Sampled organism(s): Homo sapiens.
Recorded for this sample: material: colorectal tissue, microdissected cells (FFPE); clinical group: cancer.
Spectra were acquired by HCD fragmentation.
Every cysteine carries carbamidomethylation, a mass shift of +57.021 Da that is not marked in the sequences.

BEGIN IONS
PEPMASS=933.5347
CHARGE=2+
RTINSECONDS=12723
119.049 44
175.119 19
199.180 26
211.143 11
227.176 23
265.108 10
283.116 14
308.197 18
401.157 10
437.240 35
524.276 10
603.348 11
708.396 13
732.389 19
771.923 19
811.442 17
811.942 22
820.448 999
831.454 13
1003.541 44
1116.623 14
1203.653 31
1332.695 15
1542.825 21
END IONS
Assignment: LLPPLESLATVEETVVR
Confidence: 99%
Could also be: none in contention
PTMs: none
Formula: C84H144N20O27
Share of listed intensity explained: 93%
Protein match: Serine/threonine-protein phosphatase 2A 65 kDa regulatory subunit A alpha isoform (PPP2R1A, P30153)
Stretches of unproven order: P4-L5, A9-T10, E13-V16
Assigned peaks:
* 175.119 = y1
* 199.180 = a2
* 211.143 = internal-LP
* 227.176 = b2
* 308.197 = internal-LPP
* 437.240 = internal-PPLE
* 603.348 = y5
* 732.389 = y6
* 771.923 = y14^2
* 811.442 = y15-H2O^2
* 811.942 = y15-NH3^2
* 820.448 = y15^2
* 831.454 = y7
* 1003.541 = y9
* 1116.623 = y10
* 1203.653 = y11
* 1332.695 = y12
* 1542.825 = y14